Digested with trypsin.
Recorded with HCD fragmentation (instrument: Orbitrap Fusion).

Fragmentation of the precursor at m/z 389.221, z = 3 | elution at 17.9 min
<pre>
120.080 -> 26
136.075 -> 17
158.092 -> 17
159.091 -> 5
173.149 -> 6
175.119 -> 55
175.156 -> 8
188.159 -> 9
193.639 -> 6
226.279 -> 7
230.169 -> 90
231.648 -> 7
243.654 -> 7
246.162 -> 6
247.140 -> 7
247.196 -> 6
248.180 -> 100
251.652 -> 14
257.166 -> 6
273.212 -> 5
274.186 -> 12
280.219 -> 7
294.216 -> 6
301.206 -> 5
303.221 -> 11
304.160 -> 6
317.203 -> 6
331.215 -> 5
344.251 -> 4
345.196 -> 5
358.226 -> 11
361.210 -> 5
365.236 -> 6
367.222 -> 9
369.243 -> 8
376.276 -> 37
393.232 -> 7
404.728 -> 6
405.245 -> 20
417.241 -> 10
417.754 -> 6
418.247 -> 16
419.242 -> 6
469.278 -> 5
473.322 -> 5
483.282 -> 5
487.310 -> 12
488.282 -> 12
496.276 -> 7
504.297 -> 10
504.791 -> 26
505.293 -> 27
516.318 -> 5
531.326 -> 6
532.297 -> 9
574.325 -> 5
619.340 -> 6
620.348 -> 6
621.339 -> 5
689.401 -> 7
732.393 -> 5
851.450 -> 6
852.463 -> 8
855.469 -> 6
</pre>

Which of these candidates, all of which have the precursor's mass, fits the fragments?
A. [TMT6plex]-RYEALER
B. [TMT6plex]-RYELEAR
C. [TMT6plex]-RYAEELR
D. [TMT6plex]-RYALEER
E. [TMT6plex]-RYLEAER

Which one? A, [TMT6plex]-RYEALER.

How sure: 0.99
Ion assignments:
imm(Y)	136.08
y1-NH3	158.09
y1	175.12
b1++	193.64
intact tag	230.17
y2	304.16
y3	417.24
y4	488.28
b6++	496.28
b2-H2O	531.33
b4-NH3	732.39